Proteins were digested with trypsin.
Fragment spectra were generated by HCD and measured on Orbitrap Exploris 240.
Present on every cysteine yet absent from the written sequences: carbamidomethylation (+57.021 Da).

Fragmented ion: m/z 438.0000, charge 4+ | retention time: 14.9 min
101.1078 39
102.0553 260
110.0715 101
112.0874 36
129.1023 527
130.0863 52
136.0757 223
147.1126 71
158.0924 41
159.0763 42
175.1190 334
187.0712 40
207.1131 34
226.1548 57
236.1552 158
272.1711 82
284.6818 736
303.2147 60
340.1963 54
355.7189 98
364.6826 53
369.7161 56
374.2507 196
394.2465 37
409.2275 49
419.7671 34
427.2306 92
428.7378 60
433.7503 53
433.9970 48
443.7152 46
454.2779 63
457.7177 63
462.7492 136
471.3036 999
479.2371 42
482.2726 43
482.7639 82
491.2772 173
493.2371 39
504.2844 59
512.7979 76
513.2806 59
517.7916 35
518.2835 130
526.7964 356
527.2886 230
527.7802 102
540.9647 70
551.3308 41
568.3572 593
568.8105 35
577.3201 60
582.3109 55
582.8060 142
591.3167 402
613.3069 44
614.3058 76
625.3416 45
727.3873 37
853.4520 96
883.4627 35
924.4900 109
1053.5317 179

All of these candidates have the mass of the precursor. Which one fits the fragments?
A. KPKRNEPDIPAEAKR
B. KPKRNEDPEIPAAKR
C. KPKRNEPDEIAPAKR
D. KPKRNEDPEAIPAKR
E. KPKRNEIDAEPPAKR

(E)

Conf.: 99%
Peaks accounted for:
471.3036	y4+
284.6818	y5++
568.3572	y5+
591.3167	b10++
526.7964	b9++
175.1190	y1+
102.0553	immonium E
374.2507	y3+
491.2772	b8++
236.1552	y4++
582.8060	b10-NH3++
518.2835	b9-NH3++
482.7639	b8-NH3++
540.9647	y14+++
454.2779	y4-NH3+
303.2147	y2+
513.2806	internal-RNEI
226.1548	b2+
582.3109	b10-H2O++
340.1963	y6-H2O++
625.3416	internal-PKRNE
482.2726	b8-H2O++
159.0763	internal-DA-CO
158.0924	y1-NH3+
551.3308	y5-NH3+
187.0712	internal-DA
101.1078	a1+
394.2465	internal-PPAK
112.0874	immonium R-NH3
517.7916	b9-H2O++
883.4627	y8+